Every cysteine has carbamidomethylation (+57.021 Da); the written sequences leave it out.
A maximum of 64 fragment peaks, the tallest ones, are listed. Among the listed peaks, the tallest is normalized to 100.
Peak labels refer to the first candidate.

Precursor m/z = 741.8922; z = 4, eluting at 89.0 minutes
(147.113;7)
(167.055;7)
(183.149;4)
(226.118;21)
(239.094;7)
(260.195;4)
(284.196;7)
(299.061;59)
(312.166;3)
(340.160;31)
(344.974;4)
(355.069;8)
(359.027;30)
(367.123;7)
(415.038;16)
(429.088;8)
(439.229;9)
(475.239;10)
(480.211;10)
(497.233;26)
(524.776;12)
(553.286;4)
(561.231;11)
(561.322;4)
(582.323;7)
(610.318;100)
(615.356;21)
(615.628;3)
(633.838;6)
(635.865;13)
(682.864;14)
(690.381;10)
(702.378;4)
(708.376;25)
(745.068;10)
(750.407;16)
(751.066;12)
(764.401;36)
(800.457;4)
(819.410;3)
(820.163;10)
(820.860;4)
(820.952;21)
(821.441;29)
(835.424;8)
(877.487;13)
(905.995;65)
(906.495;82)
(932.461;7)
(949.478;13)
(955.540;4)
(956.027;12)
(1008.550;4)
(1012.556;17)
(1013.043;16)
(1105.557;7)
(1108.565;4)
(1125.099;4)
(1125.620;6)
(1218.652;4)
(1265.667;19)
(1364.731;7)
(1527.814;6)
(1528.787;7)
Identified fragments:
ion	m/z
y1	147.113
y2	260.195
int. GLL	284.196
int. PQN	340.160
int. PQNV	439.229
y12^2+	682.864
y20^3+	750.407
y13^2+	764.401
y14^2+	820.952
y15^2+	877.487
y16^2+	905.995
y16^2+ isotope	906.495
y17^2+	955.540
y18^2+	1012.556
y20^2+	1125.099
y11	1265.667
y12	1364.731
y13	1527.814
Suggested sequence: (+42.01)-M(+15.99)GGEGLLPQNVGLLYVGGYERPFAQIK
Conf.: 0.90
Modified residues: acetylation on the N-terminus and oxidation on M1 | Theoretical neutral mass: 2963.5215 Da | Precursor mass error: +6.1 ppm | Share of listed intensity explained: 38% | Species: Homo sapiens | Measured neutral mass: 2963.540 Da | Residues the ladder does not order: M1-L7, P8-Q9, G17-Q25

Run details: Sample from Homo sapiens. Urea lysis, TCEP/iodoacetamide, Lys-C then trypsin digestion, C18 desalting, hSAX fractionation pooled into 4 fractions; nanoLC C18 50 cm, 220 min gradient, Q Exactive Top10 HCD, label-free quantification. The sample: strain: NB4; material: cells; medium: RPMI-1640; method: label-free nanoLC-MS/MS, Q Exactive, Top10 HCD. Proteins were cut into peptides with trypsin. Fragment ions were generated by HCD.